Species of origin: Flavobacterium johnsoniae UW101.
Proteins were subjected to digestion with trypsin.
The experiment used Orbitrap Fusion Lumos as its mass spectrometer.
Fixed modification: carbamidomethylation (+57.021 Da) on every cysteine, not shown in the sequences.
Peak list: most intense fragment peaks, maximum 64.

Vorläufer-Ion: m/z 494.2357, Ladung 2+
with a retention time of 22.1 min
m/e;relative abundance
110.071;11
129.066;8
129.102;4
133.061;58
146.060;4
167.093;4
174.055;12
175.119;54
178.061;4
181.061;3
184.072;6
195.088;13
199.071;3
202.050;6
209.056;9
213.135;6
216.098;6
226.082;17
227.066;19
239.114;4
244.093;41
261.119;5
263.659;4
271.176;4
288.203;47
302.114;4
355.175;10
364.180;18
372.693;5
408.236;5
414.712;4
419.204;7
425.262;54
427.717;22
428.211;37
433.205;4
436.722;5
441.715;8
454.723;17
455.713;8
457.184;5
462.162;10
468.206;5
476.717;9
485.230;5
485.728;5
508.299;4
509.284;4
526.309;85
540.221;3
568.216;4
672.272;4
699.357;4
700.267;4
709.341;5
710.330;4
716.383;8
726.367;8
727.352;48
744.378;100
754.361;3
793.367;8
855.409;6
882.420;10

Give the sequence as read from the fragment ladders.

The precursor sits at m/z 494.2357 with charge 2+, so the neutral mass is 986.457 Da.

y fragments, read from the C-terminus, starting with one water and one proton (19.018):
y1 175.119: +156.101 = R
y2 288.203: +113.084 = L/I
y3 425.262: +137.059 = H
y4 526.309: +101.047 = T
y ion 744.378: +218.069 = maybe A + M(+15.99), or M + S; order not shown
From the final y ion to the whole peptide (MH+): 243.09 = maybe D + Q, or E + N, or G + W; order not shown

Reading from the N-terminal end, the b series starts at a proton (1.007):
b2 244.093: +243.086 = maybe D + Q, or E + N, or G + W; order not shown
b ion 462.162: +218.069 = maybe A + M(+15.99), or M + S; order not shown
b ion 700.267: +238.105 = maybe H + T; order not shown
Gap between the last b ion and the whole peptide (MH+, less water): 269.19 = maybe L/I + R; order not shown

What the steps support is [gap 243.086][gap 218.069]THLR; they leave the rest open. Mass does not tell L from I, so L stands for either.

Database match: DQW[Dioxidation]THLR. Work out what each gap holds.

243.086 Da is DQ, whose residues add up to 243.086.
218.069 Da is W[Dioxidation], whose residues add up to 218.069.
Whole peptide: calculated 986.457 Da, measured 986.457.

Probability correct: 90%
Peak assignments: 110.071 = imm. H | 175.119 = y1 | 216.098 = a2 | 226.082 = b2-H2O | 227.066 = b2-NH3 | 239.114 = internal TH | 244.093 = b2 | 263.659 = y4^2 | 271.176 = y2-NH3 | 288.203 = y2 | 364.180 = y5-NH3^2 | 372.693 = y5^2 | 408.236 = y3-NH3 | 425.262 = y3 | 427.717 = y6-H2O^2 | 428.211 = y6-NH3^2 | 436.722 = y6^2 | 457.184 = internal W[Dioxidation]TH | 462.162 = b3 | 485.230 = p-H2O^2 | 485.728 = p-H2O^2 iso1 | 508.299 = y4-H2O | 509.284 = y4-NH3 | 526.309 = y4 | 672.272 = a5 | 700.267 = b5 | 726.367 = y5-H2O | 727.352 = y5-NH3 | 744.378 = y5 | 855.409 = y6-NH3